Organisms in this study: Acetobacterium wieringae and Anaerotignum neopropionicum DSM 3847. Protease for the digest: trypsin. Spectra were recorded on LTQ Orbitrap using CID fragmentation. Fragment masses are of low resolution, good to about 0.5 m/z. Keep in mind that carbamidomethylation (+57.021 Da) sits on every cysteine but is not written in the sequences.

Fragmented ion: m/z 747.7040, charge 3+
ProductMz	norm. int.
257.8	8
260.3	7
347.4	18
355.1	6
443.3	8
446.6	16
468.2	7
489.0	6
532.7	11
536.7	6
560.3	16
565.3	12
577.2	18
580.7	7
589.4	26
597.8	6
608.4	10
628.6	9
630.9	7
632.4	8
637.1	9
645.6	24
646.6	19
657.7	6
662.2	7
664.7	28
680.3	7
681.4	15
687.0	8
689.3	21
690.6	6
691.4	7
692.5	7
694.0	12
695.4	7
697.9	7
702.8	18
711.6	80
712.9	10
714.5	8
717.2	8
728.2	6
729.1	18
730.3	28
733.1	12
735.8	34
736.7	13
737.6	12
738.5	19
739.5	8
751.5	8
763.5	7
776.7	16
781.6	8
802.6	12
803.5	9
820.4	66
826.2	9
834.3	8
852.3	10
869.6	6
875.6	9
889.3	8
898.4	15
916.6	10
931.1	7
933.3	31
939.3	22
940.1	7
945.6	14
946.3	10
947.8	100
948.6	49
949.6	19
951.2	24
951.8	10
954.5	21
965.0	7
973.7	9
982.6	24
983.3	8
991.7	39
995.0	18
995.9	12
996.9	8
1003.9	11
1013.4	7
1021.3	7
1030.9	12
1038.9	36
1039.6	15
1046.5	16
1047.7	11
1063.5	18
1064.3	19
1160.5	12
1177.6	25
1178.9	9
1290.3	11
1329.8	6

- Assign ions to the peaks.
  260.3: y2 +LK | 560.3: y5 +NVS | 689.3: y6 +E | 820.4: y7 +M | 1063.5: y9 +NE | 1177.6: y10 +N | 589.4: y10++ | 695.4: y12++ +VL | 781.6: y14++ +AT | 954.5: y18++ | 1003.9: y19++ +V | 1039.6: y20++ +A | 680.3: b7 | 751.5: b8 +A | 852.3: b9 +T | 1064.3: b11 +VL | 711.6: b14++ +NNE | 776.7: b15++ +M | 898.4: b17++ +EN | 947.8: b18++ +V | 991.7: b19++ +S | 662.2: b7-H2O | 834.3: b9-H2O | 933.3: b10-H2O | 982.6: b19-H2O++ | 1046.5: y9-NH3 or b11-H2O | 1160.5: b12-H2O or y10-NH3

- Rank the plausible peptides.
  {"YAVGGTMATVLNNEMENVSLK": "99%"}

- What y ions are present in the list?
  y2, y5, y6, y7, y9, y10, y12, y14, y18, y19 and y20.

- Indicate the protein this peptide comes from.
  NMT1/THI5 like protein (CLNEO_06100, A0A136WJ87, Anaerotignum neopropionicum), residues 57 to 77.